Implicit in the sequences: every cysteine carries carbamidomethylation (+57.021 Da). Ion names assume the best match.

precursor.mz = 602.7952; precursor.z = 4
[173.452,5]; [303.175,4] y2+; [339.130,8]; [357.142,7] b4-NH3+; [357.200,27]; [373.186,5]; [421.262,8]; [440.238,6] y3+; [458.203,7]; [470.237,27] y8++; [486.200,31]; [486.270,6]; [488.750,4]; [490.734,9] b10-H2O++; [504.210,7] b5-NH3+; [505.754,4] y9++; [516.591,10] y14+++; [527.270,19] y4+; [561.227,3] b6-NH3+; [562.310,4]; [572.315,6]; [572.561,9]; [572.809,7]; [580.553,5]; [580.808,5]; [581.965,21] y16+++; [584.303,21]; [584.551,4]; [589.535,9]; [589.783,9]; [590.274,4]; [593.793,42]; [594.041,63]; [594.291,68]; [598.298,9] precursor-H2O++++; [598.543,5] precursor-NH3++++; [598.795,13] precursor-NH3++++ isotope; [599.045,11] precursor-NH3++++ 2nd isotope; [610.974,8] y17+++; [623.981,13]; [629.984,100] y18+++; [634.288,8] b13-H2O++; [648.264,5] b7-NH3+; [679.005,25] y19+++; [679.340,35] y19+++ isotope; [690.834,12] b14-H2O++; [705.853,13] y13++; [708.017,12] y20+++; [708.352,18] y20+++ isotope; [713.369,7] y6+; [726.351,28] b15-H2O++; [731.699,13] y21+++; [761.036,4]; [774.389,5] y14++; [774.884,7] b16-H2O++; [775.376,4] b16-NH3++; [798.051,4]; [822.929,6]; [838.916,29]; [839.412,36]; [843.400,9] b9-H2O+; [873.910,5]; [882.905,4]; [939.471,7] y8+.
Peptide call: QSASFGSPVHSEALAPESVSHQR
Certainty: very strong
Precursor mass error: +0.0 ppm | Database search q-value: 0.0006 | Source protein: MKIAA4127 protein (Bltp3a, Q570Z6) | Residues whose order the peaks leave open: Q1-S2, P8-V9, S11-L14, P16-E17, S18-V19, Q22-R23

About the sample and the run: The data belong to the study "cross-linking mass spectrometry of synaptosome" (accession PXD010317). The sample analysed here came from Mus musculus. Sample details: run type: fraction series; strain: C57BL/6; material: cerebellum; extract: synaptosome fraction; treatment: DSSO cross-linking; fraction: SCX fraction 17. The digest was prepared with trypsin. Tandem mass spectra were obtained on LTQ Orbitrap Elite by means of CID fragmentation.